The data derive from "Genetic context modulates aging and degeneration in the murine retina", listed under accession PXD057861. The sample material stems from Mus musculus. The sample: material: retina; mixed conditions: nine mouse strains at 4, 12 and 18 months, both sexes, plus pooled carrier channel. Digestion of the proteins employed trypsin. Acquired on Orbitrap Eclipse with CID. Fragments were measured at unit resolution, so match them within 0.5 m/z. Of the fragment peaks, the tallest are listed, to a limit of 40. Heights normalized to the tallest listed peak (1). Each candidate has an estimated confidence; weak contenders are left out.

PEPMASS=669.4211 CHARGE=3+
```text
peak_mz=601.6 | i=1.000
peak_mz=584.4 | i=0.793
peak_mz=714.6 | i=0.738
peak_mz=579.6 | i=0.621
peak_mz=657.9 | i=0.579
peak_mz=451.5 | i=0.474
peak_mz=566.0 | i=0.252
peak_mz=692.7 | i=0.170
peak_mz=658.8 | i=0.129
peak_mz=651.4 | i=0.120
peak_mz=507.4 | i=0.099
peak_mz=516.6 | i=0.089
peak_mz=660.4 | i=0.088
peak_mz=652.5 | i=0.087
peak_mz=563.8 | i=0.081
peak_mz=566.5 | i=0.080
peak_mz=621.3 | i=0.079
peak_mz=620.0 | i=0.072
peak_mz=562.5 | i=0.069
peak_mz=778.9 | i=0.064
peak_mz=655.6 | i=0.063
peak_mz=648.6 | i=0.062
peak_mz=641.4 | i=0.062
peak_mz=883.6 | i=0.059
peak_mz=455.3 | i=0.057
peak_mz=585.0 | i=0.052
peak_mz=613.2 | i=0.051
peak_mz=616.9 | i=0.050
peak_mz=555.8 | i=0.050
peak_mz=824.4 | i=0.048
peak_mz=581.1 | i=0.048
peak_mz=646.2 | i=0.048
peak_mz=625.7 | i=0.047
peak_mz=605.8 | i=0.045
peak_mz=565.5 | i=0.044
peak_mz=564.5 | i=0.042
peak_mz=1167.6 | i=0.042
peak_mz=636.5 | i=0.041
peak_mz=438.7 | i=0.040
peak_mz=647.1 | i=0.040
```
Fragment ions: y1 at 451.5, y2 at 579.6, y3 at 692.7, b7^2 at 516.6, b8^2 at 566.0, b9^2 at 601.6, b10^2 at 657.9, b11^2 at 714.6, b12^2 at 778.9, y2-NH3 at 562.5, b7-H2O^2 at 507.4
Putative IDs:
* [TMTpro]-GLLNETVVALLQK[TMTpro] (90%)
Modifications: a TMTpro tag on the N-terminus and a TMTpro tag on K13
Chemical formula: C79[13C]14H162N18[15N]4O25
Theoretical neutral mass: 2005.2433 Da
Bond coverage: 6 of 12
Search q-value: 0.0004
Precursor neutral mass: 2005.241 Da
Residues the ladder does not order: G1-V7